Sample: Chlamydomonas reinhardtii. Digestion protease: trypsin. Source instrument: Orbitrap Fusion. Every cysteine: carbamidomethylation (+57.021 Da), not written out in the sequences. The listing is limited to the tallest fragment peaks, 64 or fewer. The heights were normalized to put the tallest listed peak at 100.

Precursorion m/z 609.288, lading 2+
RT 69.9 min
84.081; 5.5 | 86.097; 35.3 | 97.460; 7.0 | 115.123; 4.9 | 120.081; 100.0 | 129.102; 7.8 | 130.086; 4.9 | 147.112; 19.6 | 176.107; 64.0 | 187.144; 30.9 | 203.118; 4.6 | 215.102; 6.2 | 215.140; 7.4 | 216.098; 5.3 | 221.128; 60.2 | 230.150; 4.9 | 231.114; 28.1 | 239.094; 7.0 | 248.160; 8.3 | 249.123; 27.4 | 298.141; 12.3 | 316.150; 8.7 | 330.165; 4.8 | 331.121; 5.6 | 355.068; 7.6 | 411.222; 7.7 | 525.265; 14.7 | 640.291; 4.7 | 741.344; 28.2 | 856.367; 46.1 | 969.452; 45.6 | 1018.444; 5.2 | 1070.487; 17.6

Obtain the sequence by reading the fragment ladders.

Since the precursor at m/z 609.288 has charge 2+, its neutral mass is 1216.561 Da.

y ladder as read from the C-terminus, with water plus a proton (19.018) as the base:
y1 147.112: +128.094 = K
y2 248.160: +101.048 = T
y3 411.222: +163.062 = Y
y4 525.265: +114.043 = N
y5 640.291: +115.026 = D
y6 741.344: +101.053 = T
y7 856.367: +115.023 = D
y8 969.452: +113.085 = L/I
y9 1070.487: +101.035 = T
How far from the last y ion to MH+? 147.08 = F

The peptide matched here is FTLDTDNYTK; its mass is calculated as 1216.561 Da. The ladders do not distinguish L from I.

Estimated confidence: 99%
What each peak is: 84.081 = imm K-17, 86.097 = imm L/I, 120.081 = imm F, 129.102 = y1-18, 130.086 = y1-17, 147.112 = y1, 187.144 = int. TL-28, 215.140 = int. TL, 221.128 = a2, 230.150 = y2-18, 231.114 = b2-18, 248.160 = y2, 249.123 = b2, 330.165 = int. TLD, 331.121 = int. TDN, 411.222 = y3, 525.265 = y4, 640.291 = y5, 741.344 = y6, 856.367 = y7, 969.452 = y8, 1070.487 = y9